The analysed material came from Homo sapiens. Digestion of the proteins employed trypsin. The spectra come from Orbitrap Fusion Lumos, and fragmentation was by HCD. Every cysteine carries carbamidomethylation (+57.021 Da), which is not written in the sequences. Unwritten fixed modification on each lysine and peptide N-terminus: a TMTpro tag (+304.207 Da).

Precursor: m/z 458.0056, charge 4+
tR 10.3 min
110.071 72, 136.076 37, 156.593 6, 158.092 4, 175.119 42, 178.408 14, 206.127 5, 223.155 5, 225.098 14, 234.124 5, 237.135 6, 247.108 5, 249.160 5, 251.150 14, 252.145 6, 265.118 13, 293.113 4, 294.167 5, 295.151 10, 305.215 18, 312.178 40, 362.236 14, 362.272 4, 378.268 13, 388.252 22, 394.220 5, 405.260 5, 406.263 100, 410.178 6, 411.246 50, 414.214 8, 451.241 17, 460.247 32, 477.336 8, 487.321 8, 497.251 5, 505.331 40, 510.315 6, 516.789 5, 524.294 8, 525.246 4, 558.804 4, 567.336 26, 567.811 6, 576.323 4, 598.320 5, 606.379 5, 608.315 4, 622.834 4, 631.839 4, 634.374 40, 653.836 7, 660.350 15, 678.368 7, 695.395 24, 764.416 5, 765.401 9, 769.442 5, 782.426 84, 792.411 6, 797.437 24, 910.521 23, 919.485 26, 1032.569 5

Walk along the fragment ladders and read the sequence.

Precursor m/z 458.0056 at 4+ works out to 1827.993 Da neutral mass.

y series read C-terminus first; origin at water plus a proton (19.018):
y1 175.119: +156.101 = R
y2 312.178: +137.059 = H
y3 411.246: +99.068 = V
y4 510.315: +99.069 = V
y5 567.336: +57.021 = G
y6 695.395: +128.059 = Q
y7 782.426: +87.031 = S
y8 919.485: +137.059 = H
y9 1032.569: +113.084 = L/I
Delta (MH+ - last y): 796.43 = a stretch that the mass alone does not identify

The b ladder begins at 1.007 (a proton) and is read from the N-terminus:
b1 406.263: +405.256 = T with the terminal +304.21
b2 505.331: +99.068 = V
b3 634.374: +129.043 = E
b4 797.437: +163.063 = Y
b5 910.521: +113.084 = L/I

The spectrum matches TVEYLHSQGVVHR, whose calculated mass is 1827.992 Da. The steps do not tell L from I, so the letters chosen there are not shown by the ladders.

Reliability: confident
Ion assignments:
immonium H: 110.071
immonium Y: 136.076
y(2)²⁺: 156.593
y(1)-NH3: 158.092
y(1): 175.119
y(3)²⁺: 206.127
int LH-CO: 223.155
int HS: 225.098
int VH: 237.135
int LH: 251.150
int EY-CO: 265.118
int EY: 293.113
y(2)-H2O: 294.167
y(2)-NH3: 295.151
tag ion: 305.215
y(2): 312.178
a(1): 378.268
y(3)-NH3: 394.220
b(1): 406.263
int HSQG: 410.178
y(3): 411.246
int YLH: 414.214
y(8)-H2O²⁺: 451.241
y(8)²⁺: 460.247
a(2): 477.336
b(2)-H2O: 487.321
b(2): 505.331
y(4): 510.315
y(9)²⁺: 516.789
b(6)²⁺: 524.294
b(7)-H2O²⁺: 558.804
y(5): 567.336
b(7)²⁺: 567.811
y(10)²⁺: 598.320
a(3): 606.379
b(8)-H2O²⁺: 622.834
b(8)²⁺: 631.839
b(3): 634.374
y(11)-H2O²⁺: 653.836
b(9)²⁺: 660.350
y(6)-NH3: 678.368
y(6): 695.395
y(7)-H2O: 764.416
y(7)-NH3: 765.401
a(4): 769.442
y(7): 782.426
b(4): 797.437
b(5): 910.521
y(8): 919.485
y(9): 1032.569